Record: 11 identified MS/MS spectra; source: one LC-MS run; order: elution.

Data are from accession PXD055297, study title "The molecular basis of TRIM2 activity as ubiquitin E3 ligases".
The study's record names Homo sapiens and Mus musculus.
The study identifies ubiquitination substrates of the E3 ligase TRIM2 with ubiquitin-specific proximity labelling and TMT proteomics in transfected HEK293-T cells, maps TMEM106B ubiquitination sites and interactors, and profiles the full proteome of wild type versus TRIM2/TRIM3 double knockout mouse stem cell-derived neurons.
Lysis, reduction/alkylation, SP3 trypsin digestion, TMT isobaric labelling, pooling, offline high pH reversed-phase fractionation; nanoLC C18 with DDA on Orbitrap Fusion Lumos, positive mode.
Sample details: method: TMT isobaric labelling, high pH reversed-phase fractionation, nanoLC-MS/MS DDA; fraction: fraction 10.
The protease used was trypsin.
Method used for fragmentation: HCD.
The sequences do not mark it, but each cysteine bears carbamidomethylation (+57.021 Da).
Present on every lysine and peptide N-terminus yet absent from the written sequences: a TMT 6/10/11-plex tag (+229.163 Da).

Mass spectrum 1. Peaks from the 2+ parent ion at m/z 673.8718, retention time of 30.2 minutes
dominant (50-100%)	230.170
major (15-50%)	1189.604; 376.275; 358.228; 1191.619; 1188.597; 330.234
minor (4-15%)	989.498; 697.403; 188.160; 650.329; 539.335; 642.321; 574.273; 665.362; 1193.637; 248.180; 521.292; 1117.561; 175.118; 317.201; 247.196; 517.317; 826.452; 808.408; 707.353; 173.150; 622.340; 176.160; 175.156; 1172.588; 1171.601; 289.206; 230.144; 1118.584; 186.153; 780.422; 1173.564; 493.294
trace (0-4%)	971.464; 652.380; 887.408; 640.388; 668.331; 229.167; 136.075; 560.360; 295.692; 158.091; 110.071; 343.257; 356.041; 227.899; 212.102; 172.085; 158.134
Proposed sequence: QYEGTYK
Confidence: very high
Calculated mass: 1345.7284 Da
Precursor error: +0.5 ppm
Matched intensity: 53%
Order not fixed by the main ion series: none
Ion assignments:
m/z 376.275: y1 +K
m/z 539.335: y2 +Y
m/z 640.388: y3 +T
m/z 697.403: y4 +G
m/z 826.452: y5 +E
m/z 989.498: y6 +Y
m/z 358.228: b1 +Q
m/z 521.292: b2 +Y
m/z 650.329: b3 +E
m/z 707.353: b4 +G
m/z 808.408: b5 +T
m/z 971.464: b6 +Y
m/z 330.234: a1
m/z 493.294: a2
m/z 622.340: a3
m/z 665.362: precursor-NH3^2+
m/z 136.075: imm. Y
m/z 230.170: tag ion

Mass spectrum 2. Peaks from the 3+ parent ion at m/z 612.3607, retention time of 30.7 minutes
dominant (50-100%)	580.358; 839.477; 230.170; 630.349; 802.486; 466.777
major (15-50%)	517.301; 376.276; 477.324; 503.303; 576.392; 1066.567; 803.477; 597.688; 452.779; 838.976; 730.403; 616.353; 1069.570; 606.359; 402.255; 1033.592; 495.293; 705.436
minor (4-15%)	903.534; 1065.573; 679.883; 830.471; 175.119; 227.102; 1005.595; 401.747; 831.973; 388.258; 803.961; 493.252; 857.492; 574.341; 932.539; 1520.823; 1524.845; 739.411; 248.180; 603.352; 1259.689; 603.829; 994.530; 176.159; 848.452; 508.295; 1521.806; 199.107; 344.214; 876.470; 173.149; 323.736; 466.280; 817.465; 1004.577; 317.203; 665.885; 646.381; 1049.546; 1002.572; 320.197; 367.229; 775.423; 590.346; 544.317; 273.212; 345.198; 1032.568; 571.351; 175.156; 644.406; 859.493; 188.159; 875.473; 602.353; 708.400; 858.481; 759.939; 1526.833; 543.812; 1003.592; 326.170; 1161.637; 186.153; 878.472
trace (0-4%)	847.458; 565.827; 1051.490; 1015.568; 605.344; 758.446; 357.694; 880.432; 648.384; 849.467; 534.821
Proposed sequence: SKEETPEVTK
Confidence: very high
Calculated mass: 1834.0656 Da
Precursor error: -2.9 ppm
Matched intensity: 44%
Order not fixed by the main ion series: K2-E3
Ion assignments:
m/z 376.276: y1 +K
m/z 477.324: y2 +T
m/z 576.392: y3 +V
m/z 705.436: y4 +E
m/z 802.486: y5 +P
m/z 401.747: y5^2+
m/z 903.534: y6 +T
m/z 1032.568: y7 +E
m/z 759.939: y9^2+ +KE
m/z 317.203: b1 +S
m/z 402.255: b3^2+ +KE
m/z 932.539: b4 +E
m/z 466.777: b4^2+
m/z 1033.592: b5 +T
m/z 517.301: b5^2+
m/z 565.827: b6^2+ +P
m/z 1259.689: b7 +E
m/z 630.349: b7^2+
m/z 679.883: b8^2+ +V
m/z 730.403: b9^2+ +T
m/z 344.214: y4-H2O^2+
m/z 508.295: b5-H2O^2+
m/z 1005.595: a5
m/z 606.359: precursor-H2O^3+
m/z 326.170: PEV internal
m/z 616.353: KEE internal
m/z 230.170: tag ion

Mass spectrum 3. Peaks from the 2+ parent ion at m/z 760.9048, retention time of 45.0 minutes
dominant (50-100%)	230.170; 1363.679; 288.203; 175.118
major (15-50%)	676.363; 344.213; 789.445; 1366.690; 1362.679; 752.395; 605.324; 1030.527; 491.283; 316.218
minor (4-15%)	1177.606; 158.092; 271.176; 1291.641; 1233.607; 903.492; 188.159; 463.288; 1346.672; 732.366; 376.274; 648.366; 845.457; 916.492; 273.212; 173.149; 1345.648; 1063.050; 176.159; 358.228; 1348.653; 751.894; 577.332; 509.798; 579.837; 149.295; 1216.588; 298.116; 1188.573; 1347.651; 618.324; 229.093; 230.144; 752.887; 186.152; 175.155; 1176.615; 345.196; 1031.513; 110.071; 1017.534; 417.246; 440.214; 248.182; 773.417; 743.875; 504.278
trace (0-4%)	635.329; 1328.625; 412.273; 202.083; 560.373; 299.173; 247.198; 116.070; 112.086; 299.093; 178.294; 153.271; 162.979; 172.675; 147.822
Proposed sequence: NFNAINNSEIR
Confidence: very high
Calculated mass: 1519.7946 Da
Precursor error: +0.3 ppm
Matched intensity: 62%
Order not fixed by the main ion series: none
Ion assignments:
m/z 175.118: y1 +R
m/z 288.203: y2 +I
m/z 417.246: y3 +E
m/z 504.278: y4 +S
m/z 618.324: y5 +N
m/z 732.366: y6 +N
m/z 845.457: y7 +I
m/z 916.492: y8 +A
m/z 1030.527: y9 +N
m/z 1177.606: y10 +F
m/z 344.213: b1 +N
m/z 491.283: b2 +F
m/z 605.324: b3 +N
m/z 676.363: b4 +A
m/z 789.445: b5 +I
m/z 903.492: b6 +N
m/z 1017.534: b7 +N
m/z 1233.607: b9 +SE
m/z 158.092: y1-NH3
m/z 271.176: y2-NH3
m/z 1216.588: b9-NH3
m/z 316.218: a1
m/z 463.288: a2
m/z 577.332: a3
m/z 648.366: a4
m/z 751.894: precursor-H2O^2+
m/z 752.395: precursor-NH3^2+
m/z 202.083: NS internal
m/z 229.093: NN internal
m/z 299.173: NAI internal
m/z 112.086: imm. R-NH3
m/z 230.170: tag ion

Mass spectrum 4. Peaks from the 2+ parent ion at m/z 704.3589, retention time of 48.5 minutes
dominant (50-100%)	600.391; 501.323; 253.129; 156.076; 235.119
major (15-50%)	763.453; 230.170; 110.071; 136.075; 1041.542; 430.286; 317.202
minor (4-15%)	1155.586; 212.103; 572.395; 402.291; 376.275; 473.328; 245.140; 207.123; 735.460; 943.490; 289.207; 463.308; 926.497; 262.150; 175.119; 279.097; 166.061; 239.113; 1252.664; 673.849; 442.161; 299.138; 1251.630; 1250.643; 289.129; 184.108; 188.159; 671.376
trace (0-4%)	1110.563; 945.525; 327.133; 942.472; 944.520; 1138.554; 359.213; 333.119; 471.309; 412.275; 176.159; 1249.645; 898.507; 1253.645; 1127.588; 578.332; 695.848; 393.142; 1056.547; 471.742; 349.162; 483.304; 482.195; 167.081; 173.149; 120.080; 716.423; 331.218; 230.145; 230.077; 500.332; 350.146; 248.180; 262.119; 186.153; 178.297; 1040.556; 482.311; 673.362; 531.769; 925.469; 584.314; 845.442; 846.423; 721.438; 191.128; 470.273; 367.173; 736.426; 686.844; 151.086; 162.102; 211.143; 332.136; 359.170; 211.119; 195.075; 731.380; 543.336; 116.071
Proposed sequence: SIAVYYDNPH
Confidence: very high
Calculated mass: 1406.7033 Da
Precursor error: -0.1 ppm
Matched intensity: 77%
Order not fixed by the main ion series: none
Ion assignments:
m/z 156.076: y1 +H
m/z 253.129: y2 +P
m/z 367.173: y3 +N
m/z 482.195: y4 +D
m/z 317.202: b1 +S
m/z 430.286: b2 +I
m/z 501.323: b3 +A
m/z 600.391: b4 +V
m/z 763.453: b5 +Y
m/z 1041.542: b7 +YD
m/z 1155.586: b8 +N
m/z 235.119: y2-H2O
m/z 349.162: y3-H2O
m/z 350.146: y3-NH3
m/z 412.275: b2-H2O
m/z 1138.554: b8-NH3
m/z 289.207: a1
m/z 402.291: a2
m/z 473.328: a3
m/z 572.395: a4
m/z 735.460: a5
m/z 1127.588: a8
m/z 695.848: precursor-NH3^2+
m/z 184.108: NP-CO internal
m/z 212.103: NP internal
m/z 230.077: DN internal
m/z 279.097: YD internal
m/z 299.138: YY-CO internal
m/z 327.133: YY internal
m/z 393.142: YDN internal
m/z 442.161: YYD internal
m/z 110.071: imm. H
m/z 136.075: imm. Y
m/z 230.170: tag ion

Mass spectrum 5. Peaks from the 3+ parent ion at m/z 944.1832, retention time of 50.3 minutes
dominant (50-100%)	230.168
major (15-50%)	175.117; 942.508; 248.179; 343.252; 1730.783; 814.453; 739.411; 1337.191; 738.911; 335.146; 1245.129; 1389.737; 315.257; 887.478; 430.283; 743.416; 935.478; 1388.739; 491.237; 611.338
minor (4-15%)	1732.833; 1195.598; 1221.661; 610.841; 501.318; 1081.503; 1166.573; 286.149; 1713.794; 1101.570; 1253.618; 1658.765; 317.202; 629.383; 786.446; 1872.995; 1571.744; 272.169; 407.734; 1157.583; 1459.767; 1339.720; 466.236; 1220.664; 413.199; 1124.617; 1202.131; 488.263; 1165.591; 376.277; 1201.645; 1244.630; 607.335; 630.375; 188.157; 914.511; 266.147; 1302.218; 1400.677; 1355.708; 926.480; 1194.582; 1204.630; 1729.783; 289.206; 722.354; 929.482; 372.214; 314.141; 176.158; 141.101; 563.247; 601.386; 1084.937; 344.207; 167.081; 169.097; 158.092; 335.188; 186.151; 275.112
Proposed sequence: LSAQGGAQPSVEAPAPPRPTATQLTR
Confidence: high
Calculated mass: 2829.5300 Da
Precursor error: -0.8 ppm
Matched intensity: 52%
Species: Mus musculus
Order not fixed by the main ion series: P9-E12, A13-R18, P19-Q23, L24-T25
Ion assignments:
m/z 175.117: y1 +R
m/z 887.478: y8
m/z 738.911: y14^2+
m/z 1101.570: y22^2+
m/z 1165.591: y23^2+ +Q
m/z 1244.630: y25^2+ +SA
m/z 343.252: b1 +L
m/z 430.283: b2 +S
m/z 501.318: b3 +A
m/z 629.383: b4 +Q
m/z 743.416: b6 +GG
m/z 814.453: b7 +A
m/z 942.508: b8 +Q
m/z 1221.661: b23^2+
m/z 158.092: y1-NH3
m/z 372.214: y3-NH3
m/z 1220.664: y11-NH3
m/z 610.841: y11-NH3^2+
m/z 1388.739: y13-NH3
m/z 1459.767: y14-NH3
m/z 315.257: a1
m/z 914.511: a8
m/z 266.147: PAP internal
m/z 314.141: AQGG internal
m/z 413.199: PSVE internal
m/z 230.168: tag ion
m/z 611.338: y11-NH3^2+ isotope
m/z 739.411: y14^2+ isotope
m/z 1245.129: y25^2+ isotope
m/z 1389.737: y13-NH3 isotope

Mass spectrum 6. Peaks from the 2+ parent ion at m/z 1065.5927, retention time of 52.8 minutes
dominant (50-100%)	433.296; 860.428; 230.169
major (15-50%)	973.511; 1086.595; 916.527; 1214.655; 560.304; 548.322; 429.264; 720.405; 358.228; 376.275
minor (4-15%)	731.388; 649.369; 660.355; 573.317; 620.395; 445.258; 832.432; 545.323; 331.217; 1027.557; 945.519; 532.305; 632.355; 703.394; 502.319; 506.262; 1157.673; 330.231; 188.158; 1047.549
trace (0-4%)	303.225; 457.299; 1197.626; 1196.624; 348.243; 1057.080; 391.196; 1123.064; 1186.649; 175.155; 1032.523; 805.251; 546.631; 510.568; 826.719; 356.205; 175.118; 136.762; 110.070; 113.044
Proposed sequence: TNQSAELIQPVATN[+0.9840]GK
Confidence: very high
Calculated mass: 2129.1734 Da
Precursor error: -1.2 ppm
Matched intensity: 78%
Species: Mus musculus
Order not fixed by the main ion series: P10-V11
Ion assignments:
m/z 376.275: y1 +K
m/z 433.296: y2 +G
m/z 548.322: y3 +N[+0.9840]
m/z 649.369: y4 +T
m/z 720.405: y5 +A
m/z 916.527: y7 +PV
m/z 1157.673: y9 +IQ
m/z 331.217: b1 +T
m/z 445.258: b2 +N
m/z 573.317: b3 +Q
m/z 660.355: b4 +S
m/z 731.388: b5 +A
m/z 860.428: b6 +E
m/z 973.511: b7 +L
m/z 1086.595: b8 +I
m/z 1214.655: b9 +Q
m/z 1027.557: y8-NH3
m/z 1197.626: b9-NH3
m/z 303.225: a1
m/z 545.323: a3
m/z 632.355: a4
m/z 703.394: a5
m/z 832.432: a6
m/z 945.519: a7
m/z 1057.080: precursor-NH3^2+
m/z 230.169: tag ion

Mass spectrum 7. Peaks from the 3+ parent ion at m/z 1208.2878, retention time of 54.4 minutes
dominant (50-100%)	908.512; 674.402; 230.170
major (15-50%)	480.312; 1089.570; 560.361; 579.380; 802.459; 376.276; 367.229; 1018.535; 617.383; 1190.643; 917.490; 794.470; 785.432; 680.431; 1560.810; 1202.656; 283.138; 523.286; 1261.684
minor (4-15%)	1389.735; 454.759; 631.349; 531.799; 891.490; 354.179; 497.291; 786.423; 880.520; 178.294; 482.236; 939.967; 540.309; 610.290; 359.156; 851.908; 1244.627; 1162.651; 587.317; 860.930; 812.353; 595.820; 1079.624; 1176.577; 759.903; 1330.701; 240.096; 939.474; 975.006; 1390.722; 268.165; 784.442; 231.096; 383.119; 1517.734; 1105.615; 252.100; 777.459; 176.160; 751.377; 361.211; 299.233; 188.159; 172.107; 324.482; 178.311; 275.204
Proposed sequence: HLVTNNPGQAQQSDSAAITEQLATDQGGPSK picked at isotope +1
Confidence: high
Alternative assignments: HLVTNNPGQAQQ[+0.9840]SDSAAITEQLATDQGGPSK (very low)
Calculated mass: 3620.8436 Da
Matched intensity: 83%
Species: Mus musculus
Order not fixed by the main ion series: P7-G8, Q12-A16, A17-I18, T19-E20, P29-S30
Ion assignments (top candidate):
m/z 376.276: y1 +K
m/z 560.361: y3 +PS
m/z 617.383: y4 +G
m/z 674.402: y5 +G
m/z 802.459: y6 +Q
m/z 917.490: y7 +D
m/z 1018.535: y8 +T
m/z 1089.570: y9 +A
m/z 1202.656: y10 +L
m/z 1330.701: y11 +Q
m/z 1560.810: y13 +TE
m/z 367.229: b1 +H
m/z 480.312: b2 +L
m/z 579.380: b3 +V
m/z 680.431: b4 +T
m/z 794.470: b5 +N
m/z 908.512: b6 +N
m/z 454.759: b6^2+
m/z 531.799: b8^2+ +PG
m/z 1190.643: b9 +Q
m/z 595.820: b9^2+
m/z 1261.684: b10 +A
m/z 631.349: b10^2+
m/z 1389.735: b11 +Q
m/z 939.474: b16^2+
m/z 784.442: y6-H2O
m/z 785.432: y6-NH3
m/z 891.490: b6-NH3
m/z 523.286: b8-NH3^2+
m/z 587.317: b9-NH3^2+
m/z 851.908: b14-NH3^2+
m/z 880.520: a6
m/z 1162.651: a9
m/z 231.096: TE internal
m/z 283.138: PGQ internal
m/z 354.179: PGQA internal
m/z 359.156: TEQ internal
m/z 482.236: PGQAQ internal
m/z 610.290: PGQAQQ internal
m/z 230.170: tag ion

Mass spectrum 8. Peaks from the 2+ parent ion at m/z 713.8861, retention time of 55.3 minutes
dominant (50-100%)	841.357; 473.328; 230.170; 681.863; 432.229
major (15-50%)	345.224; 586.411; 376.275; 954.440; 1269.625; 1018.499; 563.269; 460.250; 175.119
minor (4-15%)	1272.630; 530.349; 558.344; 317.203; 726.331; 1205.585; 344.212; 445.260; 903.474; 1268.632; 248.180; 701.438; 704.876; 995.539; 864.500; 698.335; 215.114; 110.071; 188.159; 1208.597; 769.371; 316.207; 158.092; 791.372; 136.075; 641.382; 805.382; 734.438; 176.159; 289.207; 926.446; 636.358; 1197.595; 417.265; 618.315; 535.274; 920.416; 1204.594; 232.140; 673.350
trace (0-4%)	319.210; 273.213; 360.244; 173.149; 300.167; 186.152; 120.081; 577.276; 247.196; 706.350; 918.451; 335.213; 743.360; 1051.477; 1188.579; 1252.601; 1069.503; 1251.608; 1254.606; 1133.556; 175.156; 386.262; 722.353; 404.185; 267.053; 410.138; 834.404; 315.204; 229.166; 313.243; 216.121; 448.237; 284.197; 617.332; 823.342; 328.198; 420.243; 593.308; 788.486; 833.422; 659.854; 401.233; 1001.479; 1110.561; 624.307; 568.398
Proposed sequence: SDMYDLPK
Confidence: very high
Calculated mass: 1425.7579 Da
Precursor error: -0.2 ppm
Matched intensity: 52%
Species: Mus musculus
Order not fixed by the main ion series: none
Ion assignments:
m/z 376.275: y1 +K
m/z 473.328: y2 +P
m/z 586.411: y3 +L
m/z 701.438: y4 +D
m/z 864.500: y5 +Y
m/z 995.539: y6 +M
m/z 1110.561: y7 +D
m/z 317.203: b1 +S
m/z 432.229: b2 +D
m/z 563.269: b3 +M
m/z 726.331: b4 +Y
m/z 841.357: b5 +D
m/z 954.440: b6 +L
m/z 568.398: y3-H2O
m/z 823.342: b5-H2O
m/z 289.207: a1
m/z 535.274: a3
m/z 698.335: a4
m/z 926.446: a6
m/z 704.876: precursor-H2O^2+
m/z 410.138: DMY internal
m/z 136.075: imm. Y
m/z 230.170: tag ion

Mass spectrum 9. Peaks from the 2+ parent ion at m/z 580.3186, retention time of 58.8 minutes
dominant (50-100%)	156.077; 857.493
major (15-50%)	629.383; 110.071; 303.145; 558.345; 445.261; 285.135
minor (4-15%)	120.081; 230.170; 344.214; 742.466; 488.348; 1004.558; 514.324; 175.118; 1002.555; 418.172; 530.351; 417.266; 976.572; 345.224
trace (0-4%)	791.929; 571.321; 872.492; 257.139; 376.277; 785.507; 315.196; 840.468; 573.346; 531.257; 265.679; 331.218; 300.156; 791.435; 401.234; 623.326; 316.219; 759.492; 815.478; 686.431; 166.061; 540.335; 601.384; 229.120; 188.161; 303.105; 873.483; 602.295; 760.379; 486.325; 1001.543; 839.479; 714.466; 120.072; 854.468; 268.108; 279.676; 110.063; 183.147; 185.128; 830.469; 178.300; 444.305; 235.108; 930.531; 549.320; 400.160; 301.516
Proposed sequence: NTIALDFH
Confidence: very high
Calculated mass: 1158.6236 Da
Precursor error: -0.8 ppm
Matched intensity: 80%
Order not fixed by the main ion series: none
Ion assignments:
m/z 156.077: y1 +H
m/z 303.145: y2 +F
m/z 418.172: y3 +D
m/z 531.257: y4 +L
m/z 602.295: y5 +A
m/z 344.214: b1 +N
m/z 445.261: b2 +T
m/z 558.345: b3 +I
m/z 629.383: b4 +A
m/z 742.466: b5 +L
m/z 857.493: b6 +D
m/z 1004.558: b7 +F
m/z 285.135: y2-H2O
m/z 400.160: y3-H2O
m/z 540.335: b3-H2O
m/z 839.479: b6-H2O
m/z 840.468: b6-NH3
m/z 316.219: a1
m/z 417.266: a2
m/z 530.351: a3
m/z 601.384: a4
m/z 714.466: a5
m/z 976.572: a7
m/z 185.128: IA internal
m/z 229.120: LD internal
m/z 300.156: ALD internal
m/z 110.071: imm. H
m/z 120.081: imm. F
m/z 230.170: tag ion

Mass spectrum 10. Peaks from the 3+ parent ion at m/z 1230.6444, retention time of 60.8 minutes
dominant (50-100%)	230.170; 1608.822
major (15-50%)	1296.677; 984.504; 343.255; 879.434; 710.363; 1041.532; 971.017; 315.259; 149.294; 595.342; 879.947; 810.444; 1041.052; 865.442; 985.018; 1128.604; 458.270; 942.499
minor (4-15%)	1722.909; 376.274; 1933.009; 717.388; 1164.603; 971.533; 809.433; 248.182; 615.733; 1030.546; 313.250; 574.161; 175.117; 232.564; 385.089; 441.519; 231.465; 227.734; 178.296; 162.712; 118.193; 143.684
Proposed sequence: LHDDEAMETEKPLLPSQPAVSPQASTPVSR picked at isotope +1
Confidence: high
Calculated mass: 3687.9184 Da
Matched intensity: 55%
Order not fixed by the main ion series: H2-D3, E5-K11, P12-L13, P15-Q17, P18-A19, V20-S21, P22-Q23, A24-T26, P27-S29
Ion assignments:
m/z 175.117: y1 +R
m/z 458.270: y4 +PVS
m/z 717.388: y7 +AST
m/z 942.499: y9 +PQ
m/z 1128.604: y11 +VS
m/z 1296.677: y13 +PA
m/z 1608.822: y16 +PSQ
m/z 343.255: b1 +L
m/z 595.342: b3 +HD
m/z 710.363: b4 +D
m/z 879.434: b11^2+
m/z 984.504: b13^2+ +PL
m/z 1041.052: b14^2+ +L
m/z 315.259: a1
m/z 230.170: tag ion

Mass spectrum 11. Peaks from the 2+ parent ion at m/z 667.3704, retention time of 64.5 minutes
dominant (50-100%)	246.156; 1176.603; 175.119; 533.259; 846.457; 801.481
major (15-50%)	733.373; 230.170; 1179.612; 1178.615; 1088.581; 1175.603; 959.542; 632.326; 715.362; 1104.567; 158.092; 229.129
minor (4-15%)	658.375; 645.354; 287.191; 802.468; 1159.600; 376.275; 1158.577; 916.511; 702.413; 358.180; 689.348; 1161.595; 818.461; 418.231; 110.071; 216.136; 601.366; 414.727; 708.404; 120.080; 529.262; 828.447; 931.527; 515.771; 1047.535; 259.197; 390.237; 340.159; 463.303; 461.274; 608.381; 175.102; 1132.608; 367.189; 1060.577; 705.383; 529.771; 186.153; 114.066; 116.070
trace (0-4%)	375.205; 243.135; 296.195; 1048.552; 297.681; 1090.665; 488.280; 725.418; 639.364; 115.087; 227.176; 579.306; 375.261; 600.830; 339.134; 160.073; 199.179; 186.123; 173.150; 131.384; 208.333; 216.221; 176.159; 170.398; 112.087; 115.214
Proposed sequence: GMDVTLLEAR
Confidence: very high
Calculated mass: 1332.7274 Da
Precursor error: -0.9 ppm
Matched intensity: 59%
Order not fixed by the main ion series: none
Ion assignments:
m/z 175.119: y1 +R
m/z 246.156: y2 +A
m/z 488.280: y4 +LE
m/z 601.366: y5 +L
m/z 702.413: y6 +T
m/z 801.481: y7 +V
m/z 916.511: y8 +D
m/z 287.191: b1 +G
m/z 418.231: b2 +M
m/z 533.259: b3 +D
m/z 632.326: b4 +V
m/z 733.373: b5 +T
m/z 846.457: b6 +L
m/z 959.542: b7 +L
m/z 1088.581: b8 +E
m/z 158.092: y1-NH3
m/z 229.129: y2-NH3
m/z 715.362: b5-H2O
m/z 828.447: b6-H2O
m/z 259.197: a1
m/z 390.237: a2
m/z 705.383: a5
m/z 818.461: a6
m/z 199.179: LL-CO internal
m/z 227.176: LL internal
m/z 243.135: LE internal
m/z 112.087: imm. R-NH3
m/z 230.170: tag ion